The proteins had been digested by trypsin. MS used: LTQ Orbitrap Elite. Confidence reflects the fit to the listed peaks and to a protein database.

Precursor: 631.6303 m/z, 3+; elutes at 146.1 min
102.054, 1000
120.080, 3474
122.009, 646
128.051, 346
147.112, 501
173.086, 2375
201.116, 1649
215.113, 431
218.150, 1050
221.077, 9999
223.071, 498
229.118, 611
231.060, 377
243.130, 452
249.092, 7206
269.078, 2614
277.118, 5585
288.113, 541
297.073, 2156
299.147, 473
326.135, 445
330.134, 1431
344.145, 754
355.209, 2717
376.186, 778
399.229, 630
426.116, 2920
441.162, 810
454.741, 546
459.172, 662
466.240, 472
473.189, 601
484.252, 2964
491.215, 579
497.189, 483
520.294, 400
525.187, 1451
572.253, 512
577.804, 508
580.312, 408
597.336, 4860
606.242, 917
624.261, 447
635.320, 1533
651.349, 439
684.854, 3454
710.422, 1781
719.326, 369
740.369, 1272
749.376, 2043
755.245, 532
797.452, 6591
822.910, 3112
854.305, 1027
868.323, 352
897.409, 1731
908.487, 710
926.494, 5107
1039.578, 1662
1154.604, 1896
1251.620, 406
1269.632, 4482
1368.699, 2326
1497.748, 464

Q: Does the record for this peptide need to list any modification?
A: Yes. Modification(s): methylthio (MMTS) blocking on C2.

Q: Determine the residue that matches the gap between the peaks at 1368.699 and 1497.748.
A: The residue mass of glutamate (E) is 129.043, which matches the gap of 129.049.

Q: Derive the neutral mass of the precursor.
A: The calculation (m/z − 1.00728) × 3 returns 1891.869 Da.

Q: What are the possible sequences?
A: VC[+45.9877]FEVDDLESIIEHAK (very high)

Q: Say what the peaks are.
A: 147.112 = y1 +K; 218.150 = y2 +A; 355.209 = y3 +H; 484.252 = y4 +E; 597.336 = y5 +I; 710.422 = y6 +I; 797.452 = y7 +S; 399.229 = y7++; 926.494 = y8 +E; 1039.578 = y9 +L; 520.294 = y9++; 1154.604 = y10 +D; 577.804 = y10++; 1269.632 = y11 +D; 635.320 = y11++; 1368.699 = y12 +V; 684.854 = y12++; 1497.748 = y13 +E; 749.376 = y13++; 822.910 = y14++ +F; 897.409 = y15++ +C[+45.9877]; 525.187 = b4; 854.305 = b7 +VDD; 466.240 = y4-H2O; 580.312 = y5-NH3; 908.487 = y8-H2O; 454.741 = y8-H2O++; 1251.620 = y11-H2O; 740.369 = y13-H2O++; 231.060 = b2-H2O; 606.242 = b5-H2O; 221.077 = a2; 497.189 = a4; 229.118 = int EV; 269.078 = int C[+45.9877]F-CO; 277.118 = int FE; 297.073 = int C[+45.9877]F; 326.135 = int EVD-H2O; 344.145 = int EVD; 376.186 = int FEV; 426.116 = int C[+45.9877]FE; 459.172 = int EVDD; 473.189 = int DDLE; 491.215 = int FEVD; 102.054 = Imm-E; 120.080 = Imm-F